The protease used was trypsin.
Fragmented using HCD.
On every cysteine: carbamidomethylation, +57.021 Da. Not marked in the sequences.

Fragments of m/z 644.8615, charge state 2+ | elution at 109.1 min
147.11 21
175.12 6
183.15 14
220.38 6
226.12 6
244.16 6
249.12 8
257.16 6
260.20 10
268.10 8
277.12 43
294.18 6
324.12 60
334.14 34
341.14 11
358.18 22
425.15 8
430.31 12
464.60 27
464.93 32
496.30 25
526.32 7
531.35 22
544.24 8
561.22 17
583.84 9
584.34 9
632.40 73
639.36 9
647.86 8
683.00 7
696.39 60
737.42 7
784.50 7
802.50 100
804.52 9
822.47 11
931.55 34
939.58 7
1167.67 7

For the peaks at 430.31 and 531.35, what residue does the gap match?
The interval measures 101.04 and matches threonine (T), residue mass 101.05.

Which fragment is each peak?
y1+ +K = 147.11, y2+ +L = 260.20, y4+ +GL = 430.31, y5+ +T = 531.35, y6+ +T = 632.40, y8+ +GL = 802.50, y9+ +E = 931.55, b3+ +[-17.0265]-QVF = 358.18, b5+ +EG = 544.24, y8-H2O+ = 784.50, int(FE-CO) = 249.12, int(FE) = 277.12, int(FEG) = 334.14

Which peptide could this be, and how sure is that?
{"[-17.0265]-QVFEGLTTGLLK": 0.99}

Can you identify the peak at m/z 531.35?
For m/z 531.35, the assignment is y5+: the last 5 residues (TGLLK), charge 1+.

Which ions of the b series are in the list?
b3 and b5.

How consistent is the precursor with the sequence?
The computed m/z is 644.8610; the error is therefore +0.8 ppm.